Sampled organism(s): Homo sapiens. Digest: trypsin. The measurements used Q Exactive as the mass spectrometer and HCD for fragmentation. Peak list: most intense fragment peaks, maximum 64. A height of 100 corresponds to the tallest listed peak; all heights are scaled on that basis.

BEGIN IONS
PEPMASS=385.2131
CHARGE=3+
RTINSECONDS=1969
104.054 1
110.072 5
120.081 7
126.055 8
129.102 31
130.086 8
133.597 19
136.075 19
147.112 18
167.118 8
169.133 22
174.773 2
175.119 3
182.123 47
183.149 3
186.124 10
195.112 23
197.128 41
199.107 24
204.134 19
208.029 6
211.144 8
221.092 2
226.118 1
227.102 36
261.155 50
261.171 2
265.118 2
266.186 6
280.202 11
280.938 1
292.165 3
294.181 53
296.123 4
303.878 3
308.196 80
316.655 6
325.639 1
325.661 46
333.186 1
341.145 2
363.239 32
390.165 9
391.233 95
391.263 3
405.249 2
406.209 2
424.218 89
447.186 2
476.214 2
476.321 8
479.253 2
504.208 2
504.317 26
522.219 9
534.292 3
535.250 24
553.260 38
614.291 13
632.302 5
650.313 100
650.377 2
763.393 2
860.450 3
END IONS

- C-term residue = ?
  The residue is lysine (K).

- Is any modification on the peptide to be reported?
  No, nothing to report.

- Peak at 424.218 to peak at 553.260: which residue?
  Taking the difference yields 129.042, in agreement with glutamate (E), residue mass 129.043.

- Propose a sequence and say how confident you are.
  PVPPLPEYGGK
Chance of being right: 99%
Close rivals: -

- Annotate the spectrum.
  m/z 129.102: y1-18
m/z 130.086: y1-17
m/z 136.075: Imm-Y
m/z 147.112: y1
m/z 167.118: int(PP-28)
m/z 169.133: a2
m/z 183.149: int(PL-28)
m/z 186.124: y2-18
m/z 195.112: int(PP)
m/z 197.128: b2
m/z 199.107: int(PE-28)
m/z 204.134: y2
m/z 211.144: int(PL)
m/z 221.092: int(YG)
m/z 227.102: int(PE)
m/z 261.155: y3
m/z 266.186: a3
m/z 294.181: b3
m/z 308.196: int(PPL)
m/z 316.655: y6-18^2
m/z 325.661: y6^2
m/z 363.239: a4
m/z 390.165: int(PEY)
m/z 391.233: b4
m/z 405.249: int(PPLP)
m/z 406.209: y4-18
m/z 424.218: y4
m/z 447.186: int(PEYG)
m/z 476.321: a5
m/z 479.253: y9^2
m/z 504.208: int(PEYGG)
m/z 504.317: b5
m/z 534.292: int(PPLPE)
m/z 535.250: y5-18
m/z 553.260: y5
m/z 632.302: y6-18
m/z 650.313: y6
m/z 763.393: y7
m/z 860.450: y8

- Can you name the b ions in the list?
  b2, b3, b4 and b5.

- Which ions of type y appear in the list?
  y1, y2, y3, y4, y5, y6, y7, y8 and y9.